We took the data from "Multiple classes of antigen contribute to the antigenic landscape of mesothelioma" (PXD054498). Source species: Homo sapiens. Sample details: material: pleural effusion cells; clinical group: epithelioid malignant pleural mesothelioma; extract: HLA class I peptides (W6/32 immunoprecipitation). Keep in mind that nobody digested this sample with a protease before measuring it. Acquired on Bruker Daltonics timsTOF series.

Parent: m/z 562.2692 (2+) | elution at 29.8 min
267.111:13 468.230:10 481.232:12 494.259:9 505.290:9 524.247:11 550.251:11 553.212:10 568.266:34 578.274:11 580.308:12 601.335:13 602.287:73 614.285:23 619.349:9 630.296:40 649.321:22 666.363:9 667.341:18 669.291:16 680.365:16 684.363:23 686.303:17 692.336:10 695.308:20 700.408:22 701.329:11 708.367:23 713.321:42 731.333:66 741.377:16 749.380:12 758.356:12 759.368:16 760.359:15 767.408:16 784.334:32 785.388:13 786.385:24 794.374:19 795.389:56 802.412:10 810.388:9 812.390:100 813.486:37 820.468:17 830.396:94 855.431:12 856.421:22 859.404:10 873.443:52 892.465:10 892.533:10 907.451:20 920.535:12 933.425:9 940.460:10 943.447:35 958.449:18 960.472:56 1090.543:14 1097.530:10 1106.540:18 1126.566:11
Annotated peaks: {"internal-EH": 267.111, "internal-LEHT": 481.232, "y4": 494.259, "y5-NH3": 614.285, "b6-H2O": 713.321, "b6": 731.333, "y6": 760.359, "a7": 802.412, "b7-H2O": 812.390, "b7": 830.396, "y7-H2O": 855.431, "y7-NH3": 856.421, "y7": 873.443, "y8-NH3": 943.447, "b8": 958.449, "y8": 960.472}
Putative peptide: YSLEHTVQF [0.99]
Modifications: none | Formula: C52H74N12O16 | Mass error: -9.5 ppm | Backbone bonds with an ion: 7 of 8 | Protein match: NEDD4-binding protein 2 (N4BP2, Q86UW6) | Taxon: Homo sapiens | Observed mass: 1122.524 Da